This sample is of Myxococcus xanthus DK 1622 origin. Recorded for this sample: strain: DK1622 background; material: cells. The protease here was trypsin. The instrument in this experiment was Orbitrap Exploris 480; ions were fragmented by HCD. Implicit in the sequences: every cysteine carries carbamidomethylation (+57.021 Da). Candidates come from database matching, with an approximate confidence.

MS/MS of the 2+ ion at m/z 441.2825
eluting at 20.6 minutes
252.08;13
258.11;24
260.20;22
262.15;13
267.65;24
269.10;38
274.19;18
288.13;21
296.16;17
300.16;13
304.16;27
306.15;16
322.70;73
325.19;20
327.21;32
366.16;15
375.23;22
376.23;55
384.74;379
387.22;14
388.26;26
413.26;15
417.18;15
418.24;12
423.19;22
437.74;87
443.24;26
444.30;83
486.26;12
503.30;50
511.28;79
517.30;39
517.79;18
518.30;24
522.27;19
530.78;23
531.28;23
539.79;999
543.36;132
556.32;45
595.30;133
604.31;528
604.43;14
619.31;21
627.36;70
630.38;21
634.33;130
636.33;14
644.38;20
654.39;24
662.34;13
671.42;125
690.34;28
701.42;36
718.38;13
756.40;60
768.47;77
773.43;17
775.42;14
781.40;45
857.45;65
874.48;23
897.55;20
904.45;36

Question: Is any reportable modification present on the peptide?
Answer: No, none.

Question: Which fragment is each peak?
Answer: y2+ (274.19) | PQV internal (325.19) | y7-NH3++ (376.23) | y7++ (384.74) | y4+ (444.30) | y5+ (543.36) | y6-NH3+ (654.39) | y6+ (671.42) | y7+ (768.47)

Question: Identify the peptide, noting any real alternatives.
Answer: IPQVGIVR, probability 99%
Likely interfering peptide: LEGFTEALRER (3+), giving b3+ (300.16) | y2+ (304.16) | y5+ (644.38) | y6+ (773.43) | y7+ (874.48)